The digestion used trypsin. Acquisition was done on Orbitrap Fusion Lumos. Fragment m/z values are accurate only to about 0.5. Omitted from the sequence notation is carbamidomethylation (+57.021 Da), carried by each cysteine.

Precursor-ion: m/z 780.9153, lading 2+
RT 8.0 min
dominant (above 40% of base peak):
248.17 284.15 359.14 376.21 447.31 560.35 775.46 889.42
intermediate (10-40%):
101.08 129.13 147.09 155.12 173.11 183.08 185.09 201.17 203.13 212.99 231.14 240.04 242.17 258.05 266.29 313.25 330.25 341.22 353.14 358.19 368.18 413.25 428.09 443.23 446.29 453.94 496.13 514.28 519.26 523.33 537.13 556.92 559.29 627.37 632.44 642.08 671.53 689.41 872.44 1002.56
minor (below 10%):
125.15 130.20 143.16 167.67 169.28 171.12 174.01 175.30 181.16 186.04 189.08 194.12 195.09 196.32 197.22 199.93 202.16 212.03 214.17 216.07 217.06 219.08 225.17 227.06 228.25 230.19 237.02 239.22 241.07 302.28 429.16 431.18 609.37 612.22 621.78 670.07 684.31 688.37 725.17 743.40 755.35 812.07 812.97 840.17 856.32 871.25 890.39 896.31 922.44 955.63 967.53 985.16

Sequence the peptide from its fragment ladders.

Precursor at m/z 780.9153 and 2+, hence neutral mass 1559.816 Da.

y series | from C-terminus | start H2O + H+ (19.018):
y1 147.09: +128.07 = K/Q
y2 248.17: +101.08 = T
y3 376.21: +128.04 = K/Q
y4 447.31: +71.10 = A
y5 560.35: +113.04 = L/I
y6 688.37: +128.02 = K/Q
y7 775.46: +87.09 = S
y8 889.42: +113.96 = N
y9 1002.56: +113.14 = L/I
Remainder from the last y ion to MH+: 558.26 = a gap that this step does not resolve

In the b series, reading runs from the N-terminus and begins at a proton (1.007):
b2 201.17: +200.16 = perhaps A + E, or L/I + S, or T + V (order unknown)
b3 302.28: +101.11 = T
b4 431.18: +128.90 = E
b5 559.29: +128.11 = K/Q

Result: (200.16 Da)TE(K/Q)LNS(K/Q)LA(K/Q)T(K/Q), incomplete where a mass is shown. Mass does not tell L from I, so L stands for either.

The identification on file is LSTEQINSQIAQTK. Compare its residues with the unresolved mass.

200.16 = LS (calculated 200.116)
Peptide mass: 1559.816 Da (calculated).

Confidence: high, 99%
Peak labels:
ion	m/z
y1	147.09
y2	248.17
y3	376.21
y4	447.31
y5	560.35
y6	688.37
y7	775.46
y8	889.42
y9	1002.56
b2	201.17
b3	302.28
b4	431.18
b5	559.29
y1-H2O	129.13
y2-H2O	230.19
y2-NH3	231.14
y3-H2O	358.19
y8-NH3	872.44
b2-H2O	183.08
b3-H2O	284.15
b4-H2O	413.25
b8-NH3	856.32
a2	173.11
y8 isotope	890.39